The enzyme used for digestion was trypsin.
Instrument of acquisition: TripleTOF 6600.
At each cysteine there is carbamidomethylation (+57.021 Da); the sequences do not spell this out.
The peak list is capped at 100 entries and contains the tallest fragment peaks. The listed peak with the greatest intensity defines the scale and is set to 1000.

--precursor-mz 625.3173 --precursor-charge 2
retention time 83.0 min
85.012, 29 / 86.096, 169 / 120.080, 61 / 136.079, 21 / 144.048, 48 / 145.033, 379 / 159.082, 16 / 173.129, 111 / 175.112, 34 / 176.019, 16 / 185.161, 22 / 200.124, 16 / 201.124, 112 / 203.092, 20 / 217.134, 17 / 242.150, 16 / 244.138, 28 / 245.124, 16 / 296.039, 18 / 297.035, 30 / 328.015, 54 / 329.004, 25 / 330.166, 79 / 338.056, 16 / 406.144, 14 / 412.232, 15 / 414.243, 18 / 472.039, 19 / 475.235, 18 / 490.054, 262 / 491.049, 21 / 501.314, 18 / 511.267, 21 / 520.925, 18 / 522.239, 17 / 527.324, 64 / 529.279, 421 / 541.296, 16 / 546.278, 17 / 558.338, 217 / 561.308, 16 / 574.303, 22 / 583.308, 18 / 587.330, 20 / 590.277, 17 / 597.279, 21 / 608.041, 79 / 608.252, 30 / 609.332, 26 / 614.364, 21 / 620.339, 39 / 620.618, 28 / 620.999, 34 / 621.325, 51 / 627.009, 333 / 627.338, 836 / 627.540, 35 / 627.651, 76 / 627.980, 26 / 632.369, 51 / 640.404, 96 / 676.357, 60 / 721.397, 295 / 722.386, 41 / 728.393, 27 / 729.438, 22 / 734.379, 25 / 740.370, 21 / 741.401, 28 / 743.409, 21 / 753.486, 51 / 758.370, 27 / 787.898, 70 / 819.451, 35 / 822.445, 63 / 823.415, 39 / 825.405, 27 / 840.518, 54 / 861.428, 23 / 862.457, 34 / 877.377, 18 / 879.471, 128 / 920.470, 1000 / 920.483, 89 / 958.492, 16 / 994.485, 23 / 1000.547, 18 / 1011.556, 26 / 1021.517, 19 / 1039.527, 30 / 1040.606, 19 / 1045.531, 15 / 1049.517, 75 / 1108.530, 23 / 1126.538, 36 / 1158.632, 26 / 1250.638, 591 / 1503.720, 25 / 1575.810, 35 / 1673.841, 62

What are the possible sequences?
SLEPFFPPGMK
Match confidence: 0.95
Competing matches: none found

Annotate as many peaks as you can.
| m/z | ion |
|---|---|
| 86.096 | immonium L/I |
| 120.080 | immonium F |
| 173.129 | a2 |
| 201.124 | b2 |
| 330.166 | b3 |
| 529.279 | y5 |
| 676.357 | y6 |
| 823.415 | y7 |
| 920.470 | y8 |
| 1049.517 | y9 |